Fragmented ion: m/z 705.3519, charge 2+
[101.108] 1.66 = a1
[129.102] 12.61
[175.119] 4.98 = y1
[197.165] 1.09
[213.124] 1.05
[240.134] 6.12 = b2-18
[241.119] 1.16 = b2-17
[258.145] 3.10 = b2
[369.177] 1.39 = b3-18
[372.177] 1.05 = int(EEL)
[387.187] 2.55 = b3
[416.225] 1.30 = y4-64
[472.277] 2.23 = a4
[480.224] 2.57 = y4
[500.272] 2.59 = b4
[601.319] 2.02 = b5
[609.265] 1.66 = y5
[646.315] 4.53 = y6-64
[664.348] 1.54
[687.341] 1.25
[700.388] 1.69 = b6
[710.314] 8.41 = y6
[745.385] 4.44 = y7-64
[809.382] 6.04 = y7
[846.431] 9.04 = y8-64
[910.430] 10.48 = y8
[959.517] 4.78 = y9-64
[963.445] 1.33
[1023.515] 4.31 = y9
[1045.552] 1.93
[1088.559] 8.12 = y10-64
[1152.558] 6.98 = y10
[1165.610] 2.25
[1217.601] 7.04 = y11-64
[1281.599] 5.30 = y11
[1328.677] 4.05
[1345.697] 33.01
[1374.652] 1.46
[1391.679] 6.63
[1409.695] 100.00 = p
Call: KEELTVTETGM[+15.9949]R
Confidence: 0.99
Also possible: -
Mods: oxidation on M11
Theoretical neutral mass: 1408.6868 Da
Intensity explained: 76%
Bond coverage: 9 of 11
Protein match: Uncharacterized protein (NVIE_020970, A0A060HLJ3)
Position in protein: 64-75
Organism: Nitrososphaera viennensis
Neutral mass: 1408.689 Da

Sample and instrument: The sample was sourced from Nitrososphaera viennensis EN76. Sample conditions: strain: EN76; material: membrane fraction; medium: freshwater medium with ammonium chloride and pyruvate; setting: continuous bioreactor culture; extract: n-dodecyl-beta-D-maltoside solubilised membrane proteins, gel bands. Cleaved with trypsin. Measured on Q Exactive HF. Peaks come from MaxQuant's processed lists, in which most multiply charged fragments are given as 1+.